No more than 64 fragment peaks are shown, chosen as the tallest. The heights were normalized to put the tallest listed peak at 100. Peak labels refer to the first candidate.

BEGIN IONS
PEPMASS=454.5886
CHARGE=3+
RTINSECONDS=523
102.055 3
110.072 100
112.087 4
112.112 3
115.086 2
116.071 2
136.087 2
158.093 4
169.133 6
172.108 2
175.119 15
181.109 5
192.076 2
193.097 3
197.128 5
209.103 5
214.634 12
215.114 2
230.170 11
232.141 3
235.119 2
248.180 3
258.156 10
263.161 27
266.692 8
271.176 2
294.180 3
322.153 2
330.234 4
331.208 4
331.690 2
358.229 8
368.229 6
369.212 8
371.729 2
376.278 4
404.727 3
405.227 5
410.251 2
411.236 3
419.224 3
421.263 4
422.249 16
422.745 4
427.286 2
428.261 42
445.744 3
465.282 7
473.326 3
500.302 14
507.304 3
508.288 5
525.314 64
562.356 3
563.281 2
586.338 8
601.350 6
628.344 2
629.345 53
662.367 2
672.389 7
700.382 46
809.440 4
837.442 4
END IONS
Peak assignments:
110.072	imm(H)
525.314	y5
629.345	b4
700.382	b5
428.261	y4
263.161	y5 2+
175.119	y1
500.302	b3
214.634	y4 2+
230.170	whole tag
358.229	b1
672.389	a5
169.133	PV-CO internal
601.350	a4
508.288	y5-NH3
197.128	PV internal
181.109	AH-CO internal
209.103	AH internal
112.087	imm(R-NH3)
331.208	y3
158.093	y1-NH3
330.234	a1
837.442	b6
411.236	y4-NH3
232.141	y2
102.055	imm(E)
419.224	b6 2+
294.180	PPV internal
662.367	y6
410.251	y4-H2O
235.119	HP internal
215.114	y2-NH3
331.690	y6 2+
Assignment: (tmt)-QAAEAHPPVGR
ID confidence: 99%
Modified residues: a TMT 6/10/11-plex tag on the N-terminus
Formula: C56[13C]4H97N18[15N]O17
Calculated mass: 1360.7414 Da
Error: +1.9 ppm
Bonds covered: 9 of 10
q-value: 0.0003
Source protein: Cohesin subunit SA (STAG1, A0A8V0ZQ05)
Protein positions: 535-545
Protein's organism: Gallus gallus
Observed mass: 1360.744 Da
Residues the ladder does not order: none

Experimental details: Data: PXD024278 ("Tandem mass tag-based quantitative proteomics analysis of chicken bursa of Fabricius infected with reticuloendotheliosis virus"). The sample was prepared from Gallus gallus. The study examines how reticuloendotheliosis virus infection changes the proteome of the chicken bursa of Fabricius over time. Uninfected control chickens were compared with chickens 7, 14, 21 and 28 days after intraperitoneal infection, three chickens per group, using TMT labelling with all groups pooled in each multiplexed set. Recorded for this sample: strain: specific-pathogen-free chicken; material: bursa of Fabricius; fraction: 8. Protease used: trypsin. Acquisition: HCD on Q Exactive Plus.